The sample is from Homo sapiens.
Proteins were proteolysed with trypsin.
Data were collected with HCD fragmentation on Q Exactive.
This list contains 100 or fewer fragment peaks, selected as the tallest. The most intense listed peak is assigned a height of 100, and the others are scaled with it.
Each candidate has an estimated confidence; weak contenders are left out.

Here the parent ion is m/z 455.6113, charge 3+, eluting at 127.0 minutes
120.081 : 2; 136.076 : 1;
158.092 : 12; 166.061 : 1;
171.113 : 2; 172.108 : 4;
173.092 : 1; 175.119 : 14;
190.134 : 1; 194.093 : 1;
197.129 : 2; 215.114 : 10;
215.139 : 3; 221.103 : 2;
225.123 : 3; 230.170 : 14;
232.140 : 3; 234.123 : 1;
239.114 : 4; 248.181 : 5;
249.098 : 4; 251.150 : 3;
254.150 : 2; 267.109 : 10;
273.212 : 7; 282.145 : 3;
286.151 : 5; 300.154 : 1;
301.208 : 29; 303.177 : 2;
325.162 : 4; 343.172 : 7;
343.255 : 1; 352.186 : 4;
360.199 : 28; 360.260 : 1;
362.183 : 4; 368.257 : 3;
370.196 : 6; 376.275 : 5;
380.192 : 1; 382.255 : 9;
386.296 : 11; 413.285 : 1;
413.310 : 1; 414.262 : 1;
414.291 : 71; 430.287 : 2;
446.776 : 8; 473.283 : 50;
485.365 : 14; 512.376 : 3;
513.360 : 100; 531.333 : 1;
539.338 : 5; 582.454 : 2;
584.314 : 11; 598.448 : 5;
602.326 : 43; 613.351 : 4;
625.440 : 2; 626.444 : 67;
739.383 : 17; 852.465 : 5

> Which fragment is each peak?
175.119: y1 +R
232.140: y2 +G
303.177: y3 +A
360.199: y4 +G
473.283: y5 +L
602.326: y6 +E
739.383: y7 +H
370.196: y7^2
852.465: y8 +L
301.208: b1 +[+229.1629]-A
414.291: b2 +L
513.360: b3 +V
626.444: b4 +L
382.255: b5^2 +H
446.776: b6^2 +E
158.092: y1-NH3
215.114: y2-NH3
286.151: y3-NH3
343.172: y4-NH3
584.314: y6-H2O
273.212: a1
386.296: a2
485.365: a3
598.448: a4
171.113: LG internal
239.114: HE-CO internal
249.098: HE-H2O internal
251.150: LH internal
267.109: HE internal
282.145: ELG-H2O internal
300.154: ELG internal
362.183: LHE-H2O internal
380.192: LHE internal
230.170: intact tag

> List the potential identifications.
  [+229.1629]-ALVLHELGAGR | 99%

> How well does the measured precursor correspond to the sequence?
m/z (calc) = 455.6119; error = -1.3 ppm.